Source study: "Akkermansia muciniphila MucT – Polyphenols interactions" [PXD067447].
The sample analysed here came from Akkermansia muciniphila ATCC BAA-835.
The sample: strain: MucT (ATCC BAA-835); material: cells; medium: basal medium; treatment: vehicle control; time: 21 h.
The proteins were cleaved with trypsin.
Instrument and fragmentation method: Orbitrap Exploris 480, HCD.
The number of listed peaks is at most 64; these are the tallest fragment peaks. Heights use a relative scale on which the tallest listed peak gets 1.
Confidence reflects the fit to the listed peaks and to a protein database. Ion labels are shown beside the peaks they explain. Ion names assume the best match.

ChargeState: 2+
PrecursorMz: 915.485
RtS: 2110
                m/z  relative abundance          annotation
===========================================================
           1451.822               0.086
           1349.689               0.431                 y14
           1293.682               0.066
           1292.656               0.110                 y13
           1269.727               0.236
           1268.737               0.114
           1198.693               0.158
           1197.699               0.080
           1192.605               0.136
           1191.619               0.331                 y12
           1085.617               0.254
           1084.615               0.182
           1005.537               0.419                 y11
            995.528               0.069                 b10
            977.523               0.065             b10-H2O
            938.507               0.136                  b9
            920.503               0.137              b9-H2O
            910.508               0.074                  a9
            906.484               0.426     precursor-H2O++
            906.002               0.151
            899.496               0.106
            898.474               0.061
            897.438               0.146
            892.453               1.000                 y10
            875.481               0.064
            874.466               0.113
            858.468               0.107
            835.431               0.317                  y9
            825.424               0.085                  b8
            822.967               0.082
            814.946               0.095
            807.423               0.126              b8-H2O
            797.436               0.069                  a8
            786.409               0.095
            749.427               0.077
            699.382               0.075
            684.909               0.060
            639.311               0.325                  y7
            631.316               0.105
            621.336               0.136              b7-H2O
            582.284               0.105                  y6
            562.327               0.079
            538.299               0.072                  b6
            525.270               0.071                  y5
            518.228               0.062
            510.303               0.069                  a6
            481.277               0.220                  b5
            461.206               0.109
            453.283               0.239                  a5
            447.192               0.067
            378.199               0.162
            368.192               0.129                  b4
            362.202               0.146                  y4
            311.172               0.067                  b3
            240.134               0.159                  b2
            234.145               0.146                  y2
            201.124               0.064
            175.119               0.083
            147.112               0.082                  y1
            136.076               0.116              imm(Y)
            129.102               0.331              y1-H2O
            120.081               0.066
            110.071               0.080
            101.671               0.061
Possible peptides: {"(-17.03)-QKAGIGTWLGPVGGYGASK": 0.99}
Mods: cyclisation to pyroglutamate on the N-terminus
Calculated mass: 1828.9472 Da
Share of listed intensity explained: 64%
Cleavages seen: 15 of 18
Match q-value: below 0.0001
Taxon: Akkermansia muciniphila
Probable co-eluting peptide: ISMEVALGKISHAISSGK, charge 2, m/z 914.50; its peaks: b2 201.12, y4 378.20, b4 461.21, b6 631.32, y7 699.38, y8 786.41, y9 899.50, y11 1084.62, y12 1197.70, y13 1268.74